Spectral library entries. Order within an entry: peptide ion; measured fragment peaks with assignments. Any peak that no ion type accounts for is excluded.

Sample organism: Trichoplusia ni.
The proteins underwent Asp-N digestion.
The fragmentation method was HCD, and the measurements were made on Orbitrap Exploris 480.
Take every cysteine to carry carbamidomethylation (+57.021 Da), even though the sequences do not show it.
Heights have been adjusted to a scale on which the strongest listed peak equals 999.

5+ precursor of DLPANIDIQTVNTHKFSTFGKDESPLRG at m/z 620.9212
mz:141.103 ab:216 "internal-PA-CO"
mz:169.097 ab:148 "internal-PA"
mz:186.088 ab:63 "internal-AN"
mz:200.139 ab:71 "internal-NI-CO"
mz:201.123 ab:999 "a2"
mz:228.135 ab:83 "internal-NI"
mz:229.118 ab:182 "b2"
mz:283.141 ab:208 "internal-PAN"
mz:396.223 ab:88 "internal-LPAN"
mz:442.276 ab:75 "y4"
mz:456.248 ab:52 "internal-NIDI"
mz:511.252 ab:360 "b5"
mz:529.308 ab:128 "y5"
mz:624.336 ab:59 "b6"
mz:640.992 ab:139 "y17+++"
mz:647.329 ab:51 "y12++"
mz:658.353 ab:142 "y6"
mz:674.018 ab:79 "y18+++"
mz:707.697 ab:223 "y19+++"
mz:720.866 ab:59 "y13++"
mz:750.388 ab:109 "y20+++"
mz:773.384 ab:204 "y7"
mz:784.913 ab:111 "y14++"
mz:853.438 ab:68 "y15++"
mz:902.131 ab:51 "y24+++"
mz:958.498 ab:79 "y9"
mz:960.985 ab:133 "y17++"
mz:1061.041 ab:92 "y19++"
mz:1061.545 ab:172 "y19++ M+1"
mz:1125.067 ab:73 "y20++"
Assignment confidence: near certain, 99%